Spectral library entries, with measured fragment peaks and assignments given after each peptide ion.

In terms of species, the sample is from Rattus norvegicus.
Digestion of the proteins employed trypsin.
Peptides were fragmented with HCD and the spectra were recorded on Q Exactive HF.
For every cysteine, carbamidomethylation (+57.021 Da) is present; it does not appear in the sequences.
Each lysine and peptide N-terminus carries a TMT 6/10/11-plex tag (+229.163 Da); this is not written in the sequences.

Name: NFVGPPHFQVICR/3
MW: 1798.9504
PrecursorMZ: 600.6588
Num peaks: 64
101.07 9 immonium Q
102.06 9
110.07 23 immonium H
112.09 9 immonium R-NH3
120.08 16 immonium F
156.08 5
158.09 12 y1-NH3+
175.12 66 y1+
207.12 5
230.17 58 intact tag
248.18 16
269.13 5
287.14 6
304.16 56
304.31 9
315.26 13
324.19 7
343.26 18
344.21 9 b1+
372.71 7
376.28 22
414.29 17
448.24 7 y3+
463.29 5 a2+
475.78 10
489.78 13 b7++
491.28 23 b2+
525.31 6
527.38 25
529.32 7
536.35 5
547.30 12 y4+
549.31 7
568.83 20
577.30 10 y9++
579.65 5
590.35 12 b3+
594.39 5
602.35 43
603.85 7
605.31 5
640.46 26
647.37 100 b4+
674.35 8
675.36 25 y5+
693.55 5
704.36 6
768.52 16
787.43 10
803.42 9
821.93 8
822.43 52 y6+
858.47 30
869.57 6
897.56 37
902.48 7
959.49 15 y7+
960.48 7
971.54 8
1026.60 13
1042.60 18
1043.59 39
1047.59 6
1056.55 22 y8+
Probability: 99%

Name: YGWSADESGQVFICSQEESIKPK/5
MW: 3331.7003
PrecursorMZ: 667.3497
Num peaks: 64
102.06 17 immonium E
110.07 25
120.08 60 immonium F
133.04 13 immonium C(cam)
136.08 20 immonium Y
175.12 15
216.90 32
216.92 20
229.16 22
230.17 52 intact tag
248.18 19
250.12 16
278.11 23
335.14 36
359.21 31
367.27 14
376.28 78 y1+
472.29 39
473.32 56 y2+
473.82 14
505.32 13
515.86 17 y5++
516.83 41
517.33 47
523.34 14
533.80 19
573.37 18
580.38 24 y6++
585.38 72
630.39 35
630.90 40
632.36 17
636.34 14 b3+
642.41 16
644.90 25 y7++
658.38 14
684.38 18
699.43 37
705.35 15 b4-H2O+
715.44 15
715.95 20
723.37 20 b4+
749.44 100
752.45 23 y9++
764.46 20
770.41 16
771.41 28
772.41 36
772.95 15
773.46 30
794.41 17 b5+
802.49 42
832.46 42 y10++
862.53 23
884.50 25
885.50 29
909.43 20 b6+
961.53 15
962.53 22 y12++
975.61 21
1055.61 20
1175.69 13
1176.69 29
1292.65 13
Probability: 99%

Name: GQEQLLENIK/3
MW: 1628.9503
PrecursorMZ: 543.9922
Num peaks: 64
101.07 21 immonium Q
102.06 19 immonium E
110.07 21
120.08 79
136.08 7
175.12 43
216.98 11
217.05 13
217.07 15
230.17 52 intact tag
241.08 8
243.14 9
248.18 17
272.65 9
276.14 8
276.17 20
281.16 11
336.68 13
343.26 8
376.28 100 y1+
393.23 19
415.25 14 b2+
433.30 37
446.25 10
465.76 8
471.31 12
473.28 7
484.24 12
488.26 11
489.36 23 y2+
513.32 13
513.80 9
516.31 7
517.30 10
534.81 8
540.30 25
557.33 12
561.32 11
562.34 26
572.36 8
603.40 41 y3+
640.37 7
644.37 9
661.41 8
668.36 60
671.45 11
672.35 79 b4+
691.38 28
713.41 9
714.44 8 y4-H2O+
715.42 13 y4-NH3+
732.45 39 y4+
745.43 7
757.44 11 a5+
785.43 57 b5+
810.45 14
815.43 15
845.53 9 y5+
860.48 8
898.53 9 b6+
913.56 9
929.54 9
930.55 15
931.54 15
Probability: 99%

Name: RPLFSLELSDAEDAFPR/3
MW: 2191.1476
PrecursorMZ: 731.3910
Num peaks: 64
102.06 7 immonium E
120.08 29 immonium F
175.12 11 y1+
201.12 8 int(SL)
203.07 5 int(SD)
211.11 9
230.17 27 intact tag
255.15 23 y2-NH3+
263.14 6
272.17 19 y2+
304.31 8
324.19 9
343.25 8
358.24 8
376.27 14
386.27 6 b1+
401.76 5
415.76 10 b5++
419.24 10 y3+
433.30 6
447.31 5
458.30 18
472.30 12 b6++
490.28 75 y4+
522.82 17
532.20 5
536.82 81 b7++
579.37 6
593.36 25 b8++
605.30 21 y5+
610.32 8
618.35 28
632.34 9
636.88 10 b9++
673.41 34
685.40 8
693.91 7
694.39 48 b10++
703.42 8
713.42 100
725.38 12 p-H2O+++
726.04 8
726.43 8
734.35 18 y6+
776.43 5
794.43 13 b12++
799.48 8
805.39 45 y7+
813.48 9 b5-NH3+
830.50 7
836.47 10
851.95 46 b13++
887.47 13 b14++
920.41 32 y8+
943.59 5 b6+
1007.44 58 y9+
1018.53 6
1019.02 8
1055.61 8 b7-NH3+
1072.64 25 b7+
1119.63 5
1120.53 27 y10+
1122.57 5
1249.58 12 y11+
Probability: 99%

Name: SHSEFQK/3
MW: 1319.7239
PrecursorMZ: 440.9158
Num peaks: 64
100.11 6
101.07 20 immonium Q
102.06 16 immonium E
110.07 75 immonium H
112.09 10
115.09 7
120.08 60 immonium F
158.09 8
165.10 5
175.12 40
189.09 7 int(SE-CO)
213.64 36
217.08 8 int(SE)
217.70 6
218.09 20
218.12 12
227.63 37 b2++
230.17 43 intact tag
244.16 6 y2-NH3++
248.18 6
252.67 5 y2++
257.15 16
262.15 30 b3-H2O++
271.15 31 b3++
312.67 16
317.20 17 b1+
321.67 17
326.67 29 b4-H2O++
335.67 42 b4++
359.21 6
376.28 100 y1+
377.20 5
379.21 15
385.26 39
418.93 5
426.27 15 a2+
434.91 9 p-H2O+++
436.26 8 b2-H2O+
454.26 48 b2+
486.32 6 y2-H2O+
487.31 37 y2-NH3+
490.25 11
503.27 18
504.34 73 y2+
505.33 12
513.31 5
522.32 7
541.29 18 b3+
546.30 5
582.33 6
618.31 8
634.37 7
642.36 5
643.38 6
651.41 47 y3+
670.34 28 b4+
707.35 6
724.35 10
727.36 7
763.42 5 y4-NH3+
771.40 5
780.44 7 y4+
799.39 10 b5-H2O+
817.41 5 b5+
Probability: 99%